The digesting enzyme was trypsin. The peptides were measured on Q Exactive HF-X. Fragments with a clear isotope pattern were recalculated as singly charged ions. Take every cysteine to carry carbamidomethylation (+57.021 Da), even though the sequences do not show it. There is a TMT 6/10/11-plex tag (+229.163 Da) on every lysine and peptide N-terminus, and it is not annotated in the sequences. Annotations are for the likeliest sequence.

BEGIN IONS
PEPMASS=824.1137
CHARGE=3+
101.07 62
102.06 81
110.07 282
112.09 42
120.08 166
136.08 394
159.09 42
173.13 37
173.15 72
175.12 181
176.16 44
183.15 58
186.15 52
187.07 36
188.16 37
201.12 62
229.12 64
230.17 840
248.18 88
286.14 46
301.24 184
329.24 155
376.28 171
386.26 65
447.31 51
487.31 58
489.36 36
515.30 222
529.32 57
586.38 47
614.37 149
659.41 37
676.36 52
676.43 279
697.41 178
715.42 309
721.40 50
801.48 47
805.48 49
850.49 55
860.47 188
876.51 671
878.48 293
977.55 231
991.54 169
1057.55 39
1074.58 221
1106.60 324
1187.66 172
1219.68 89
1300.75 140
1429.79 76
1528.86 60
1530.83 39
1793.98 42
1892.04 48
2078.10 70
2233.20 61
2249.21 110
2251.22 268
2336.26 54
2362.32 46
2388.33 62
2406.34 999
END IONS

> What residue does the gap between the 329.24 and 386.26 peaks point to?
The interval measures 57.02 and matches glycine (G), residue mass 57.02.

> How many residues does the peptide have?
Its length is 18 residues.

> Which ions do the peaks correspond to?
imm E = 102.06, imm R-NH3 = 112.09, imm Y = 136.08, int. VT-CO = 173.13, y1 = 175.12, int. GE = 187.07, int. VT = 201.12, int. EV = 229.12, tag ion = 230.17, int. GEV = 286.14, a1 = 301.24, b1 = 329.24, b2 = 386.26, a3 = 487.31, b3 = 515.30, a4 = 586.38, b4 = 614.37, y4-NH3 = 659.41, y4 = 676.43, b5-H2O = 697.41, b5 = 715.42, y5 = 805.48, a6 = 850.49, b6-H2O = 860.47, y6 = 876.51, b6 = 878.48, b7 = 977.55, y7 = 991.54, y8-CH4SO = 1074.58, b8 = 1106.60, y9-CH4SO = 1187.66, b9 = 1219.68, y10-CH4SO = 1300.75, y11-CH4SO = 1429.79, y12-CH4SO = 1528.86, b12-CH4SO = 1530.83, y15-CH4SO = 1892.04, y17-CH4SO = 2078.10

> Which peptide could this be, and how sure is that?
* VGEVTYVELLM[Oxidation]DAEGKSR, high